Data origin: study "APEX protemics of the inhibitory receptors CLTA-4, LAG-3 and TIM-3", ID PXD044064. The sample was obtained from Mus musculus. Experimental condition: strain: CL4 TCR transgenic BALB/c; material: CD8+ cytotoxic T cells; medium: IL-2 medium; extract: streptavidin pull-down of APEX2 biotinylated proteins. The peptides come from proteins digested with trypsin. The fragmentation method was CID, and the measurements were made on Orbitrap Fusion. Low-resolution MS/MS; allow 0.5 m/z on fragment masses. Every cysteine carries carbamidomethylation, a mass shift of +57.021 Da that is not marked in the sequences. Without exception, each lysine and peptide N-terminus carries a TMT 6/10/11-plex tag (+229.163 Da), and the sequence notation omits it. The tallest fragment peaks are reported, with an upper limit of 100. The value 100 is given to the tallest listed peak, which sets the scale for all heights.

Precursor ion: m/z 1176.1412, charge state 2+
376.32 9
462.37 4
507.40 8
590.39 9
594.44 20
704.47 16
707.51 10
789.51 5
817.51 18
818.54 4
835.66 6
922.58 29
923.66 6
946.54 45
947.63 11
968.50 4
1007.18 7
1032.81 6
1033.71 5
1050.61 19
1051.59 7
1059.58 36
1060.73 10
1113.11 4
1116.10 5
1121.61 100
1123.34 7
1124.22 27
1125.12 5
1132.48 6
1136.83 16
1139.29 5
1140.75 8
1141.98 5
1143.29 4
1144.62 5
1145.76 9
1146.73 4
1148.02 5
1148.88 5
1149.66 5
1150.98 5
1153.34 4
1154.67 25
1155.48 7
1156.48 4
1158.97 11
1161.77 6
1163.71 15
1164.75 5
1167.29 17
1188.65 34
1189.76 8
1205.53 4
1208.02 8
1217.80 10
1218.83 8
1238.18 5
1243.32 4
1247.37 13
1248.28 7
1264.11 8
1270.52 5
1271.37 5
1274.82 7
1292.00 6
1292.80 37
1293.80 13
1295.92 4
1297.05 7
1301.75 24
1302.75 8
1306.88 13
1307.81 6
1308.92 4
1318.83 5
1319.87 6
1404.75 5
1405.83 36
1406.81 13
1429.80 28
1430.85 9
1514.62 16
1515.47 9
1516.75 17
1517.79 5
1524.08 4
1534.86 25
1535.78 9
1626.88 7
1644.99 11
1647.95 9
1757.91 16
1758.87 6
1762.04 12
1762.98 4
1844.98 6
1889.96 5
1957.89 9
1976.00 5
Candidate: TMQNLEIELQSQLSMK - secure, 99%
Theoretical neutral mass: 2350.2642 Da
Error: +1.6 ppm
Explained intensity: 58%
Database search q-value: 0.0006
Residues the ladder does not order: T1-M2
Peaks accounted for:
376.32 y1
507.40 y2
594.44 y3
707.51 y4
835.66 y5
922.58 y6
1050.61 y7
1163.71 y8
1292.80 y9
1405.83 y10
1534.86 y11
1647.95 y12
1762.04 y13
462.37 b2
590.39 b3
704.47 b4
817.51 b5
946.54 b6
1059.58 b7
1188.65 b8
1301.75 b9
1429.80 b10
1516.75 b11
1644.99 b12
1757.91 b13
1844.98 b14
1976.00 b15
1145.76 y8-H2O
1274.82 y9-H2O
1626.88 b12-H2O
789.51 a5
1167.29 p-H2O^2
923.66 y6 M+1
947.63 b6 M+1
1051.59 y7 M+1
1060.73 b7 M+1
1164.75 y8 M+1
1189.76 b8 M+1
1293.80 y9 M+1
1302.75 b9 M+1
1406.81 y10 M+1
1430.85 b10 M+1
1535.78 y11 M+1
1758.87 b13 M+1
1762.98 y13 M+1